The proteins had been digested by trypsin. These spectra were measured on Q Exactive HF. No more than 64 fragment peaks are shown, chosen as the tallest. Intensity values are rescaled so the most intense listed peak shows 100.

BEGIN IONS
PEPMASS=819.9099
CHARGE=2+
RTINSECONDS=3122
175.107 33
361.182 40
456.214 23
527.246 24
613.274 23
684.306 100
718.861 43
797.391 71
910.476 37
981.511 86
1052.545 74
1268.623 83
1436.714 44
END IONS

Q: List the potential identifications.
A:
- TTPASEAALIAHDERG	99%

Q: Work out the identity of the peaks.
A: [(684.31, "y6"), (981.51, "y9"), (1268.62, "y12"), (1052.55, "y10"), (797.39, "y7"), (1436.71, "y14"), (718.86, "y14^2"), (361.18, "y3"), (910.48, "y8"), (175.11, "a2"), (527.25, "internal-PASEAA"), (613.27, "y5")]

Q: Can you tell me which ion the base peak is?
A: That peak, m/z 684.306, is y6: the last 6 residues (AHDERG), charge 1+.

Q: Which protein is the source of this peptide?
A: Chorismate synthase (aroC, A0ACD4BB37, Microbacterium maritypicum), residues 394 to 409.